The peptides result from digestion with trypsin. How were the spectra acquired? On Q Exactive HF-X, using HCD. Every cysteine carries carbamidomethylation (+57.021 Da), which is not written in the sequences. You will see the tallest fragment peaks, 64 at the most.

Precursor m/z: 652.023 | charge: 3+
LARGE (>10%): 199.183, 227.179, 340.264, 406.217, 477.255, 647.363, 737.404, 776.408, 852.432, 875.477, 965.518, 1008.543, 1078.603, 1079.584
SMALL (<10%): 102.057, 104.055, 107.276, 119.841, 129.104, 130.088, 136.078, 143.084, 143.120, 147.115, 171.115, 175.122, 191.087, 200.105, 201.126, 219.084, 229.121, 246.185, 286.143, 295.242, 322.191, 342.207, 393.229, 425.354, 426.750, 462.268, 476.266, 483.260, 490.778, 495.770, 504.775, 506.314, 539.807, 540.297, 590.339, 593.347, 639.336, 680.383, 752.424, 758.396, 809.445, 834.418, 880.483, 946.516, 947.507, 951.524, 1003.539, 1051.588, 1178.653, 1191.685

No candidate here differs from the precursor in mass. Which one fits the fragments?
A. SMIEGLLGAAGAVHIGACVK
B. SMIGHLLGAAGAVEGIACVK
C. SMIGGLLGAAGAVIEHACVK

The peptide is SMIGHLLGAAGAVEGIACVK (B). Counting the matched b and y ions gives 6 for A, 22 for B and 5 for C.

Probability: 99%
Peak annotations: y6 647.363, y7 776.408, b12 1079.584, y4 477.255, b11 1008.543, y8 875.477, y3 406.217, b9 880.483, b11++ 504.775, y7-H2O 758.396, y1 147.115, b7 752.424, y5 590.339, b10 951.524, b6 639.336, y10 1003.539, b12++ 540.297, y2 246.185, b10++ 476.266, b11-H2O++ 495.770, b8 809.445, a2 191.087, int. VEG 286.143, y9 946.516, a12 1051.588, b2 219.084, y1-NH3 130.088, int. GAA 200.105, imm(M) 104.055, y1-H2O 129.104, imm(E) 102.057, b13 1178.653
Further peaks fit a co-eluting peptide: LLLIDGSSIAFR (2+), giving y1 175.122, b2 227.179, y2 322.191, b3 340.264, y3 393.229, y4 506.314, y5 593.347, y6 680.383, y7 737.404, y8 852.432, y9 965.518, y10 1078.603, y11 1191.685